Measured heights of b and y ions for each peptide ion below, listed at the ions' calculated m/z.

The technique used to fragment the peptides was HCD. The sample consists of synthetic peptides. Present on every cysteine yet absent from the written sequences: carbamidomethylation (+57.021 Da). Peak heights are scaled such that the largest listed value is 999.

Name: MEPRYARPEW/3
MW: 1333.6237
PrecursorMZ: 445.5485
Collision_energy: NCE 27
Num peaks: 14
205.0972 16 y1+
261.0904 52 b2+
334.1397 1 y2+
431.1925 7 y3+
452.7265 3 b7++
489.2512 7 y7++
501.2529 2 b8++
514.2442 3 b4+
537.7776 999 y8++
565.7742 22 b9++
587.2936 4 y4+
602.2989 261 y9++
658.3307 5 y5+
821.3940 10 y6+

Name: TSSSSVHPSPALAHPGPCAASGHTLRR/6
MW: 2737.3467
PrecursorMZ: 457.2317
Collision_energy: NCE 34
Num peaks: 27
175.1190 383 y1+
189.0870 238 b2+
273.1795 39 y4++
276.1596 37 y7+++
299.8386 43 y8+++
341.7090 63 y5++
370.2197 206 y6++
409.2121 57 y11+++
413.7357 999 y7++
435.7012 41 b9++
449.2543 689 y8++
460.5702 173 y13+++
484.7729 519 y9++
505.2513 47 b16+++
506.2565 51 y14+++
545.3518 40 y4+
564.7882 131 y10++
591.3093 40 y17+++
613.3146 163 y11++
623.6602 90 y18+++
638.3038 41 b20+++
641.8253 160 y12++
690.3517 647 y13++
758.8811 91 y14++
794.3997 81 y15++
850.9417 44 y16++
934.9866 54 y18++

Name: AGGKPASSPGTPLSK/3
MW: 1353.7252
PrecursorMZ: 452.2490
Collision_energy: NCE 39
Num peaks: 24
129.0659 158 b2+
147.1128 216 y1+
186.0873 52 b3+
222.6445 59 y4++
234.1448 732 y2+
285.1557 12 b7++
314.1823 88 b4+
347.2289 142 y3+
350.2054 271 y7++
411.2350 78 b5+
444.2816 999 y4+
482.2722 115 b6+
521.2824 16 y11++
545.3293 108 y5+
561.3011 12 b13++
569.3042 140 b7+
602.3508 375 y6+
656.3362 127 b8+
699.4036 322 y7+
786.4356 22 y8+
810.4105 11 b10+
873.4677 23 y9+
944.5048 17 y10+
1041.5575 34 y11+

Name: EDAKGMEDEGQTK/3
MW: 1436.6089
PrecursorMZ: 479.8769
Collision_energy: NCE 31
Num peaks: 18
147.1128 188 y1+
245.0768 217 b2+
248.1605 336 y2+
339.1587 30 y6++
376.2191 49 y3+
433.2405 999 y4+
444.2089 13 b4+
501.2303 14 b5+
561.7584 133 y10++
562.2831 573 y5+
597.2770 152 y11++
632.2708 77 b6+
654.7905 96 y12++
677.3101 727 y6+
806.3527 192 y7+
876.3404 23 b8+
937.3931 33 y8+
994.4146 131 y9+